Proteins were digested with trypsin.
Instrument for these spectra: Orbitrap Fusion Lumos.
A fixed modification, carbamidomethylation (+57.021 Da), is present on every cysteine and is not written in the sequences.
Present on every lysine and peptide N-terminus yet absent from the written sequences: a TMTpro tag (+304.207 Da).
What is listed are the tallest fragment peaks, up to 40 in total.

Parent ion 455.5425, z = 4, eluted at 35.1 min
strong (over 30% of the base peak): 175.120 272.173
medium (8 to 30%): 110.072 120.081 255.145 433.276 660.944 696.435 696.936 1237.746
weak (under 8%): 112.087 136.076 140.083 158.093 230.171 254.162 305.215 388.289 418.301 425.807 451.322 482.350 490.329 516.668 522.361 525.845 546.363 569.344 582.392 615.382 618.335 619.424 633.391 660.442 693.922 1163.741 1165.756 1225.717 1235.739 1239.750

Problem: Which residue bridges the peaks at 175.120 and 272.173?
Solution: The separation is 97.053, consistent with proline (P) at residue mass 97.053.

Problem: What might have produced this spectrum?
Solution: {"KLEALIRDPR": 0.99}

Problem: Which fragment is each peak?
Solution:
ion	m/z
R-NH3 immonium	112.087
y1-NH3	158.093
y1	175.120
y2-H2O	254.162
y2-NH3	255.145
y2	272.173
whole tag	305.215
b2^2	425.807
b3^2	490.329
b8^3	516.668
b4^2	525.845
b5^2	582.392

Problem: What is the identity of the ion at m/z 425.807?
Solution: m/z 425.807 is assigned as b2^2, that is, the first 2 residues (KL), charge 2+.

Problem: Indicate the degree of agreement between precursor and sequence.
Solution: theoretical_mz=455.5407; error=+4.0 ppm.

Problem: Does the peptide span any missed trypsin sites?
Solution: 2, C-terminal to K1 and R7.

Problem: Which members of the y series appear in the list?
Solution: y1 and y2.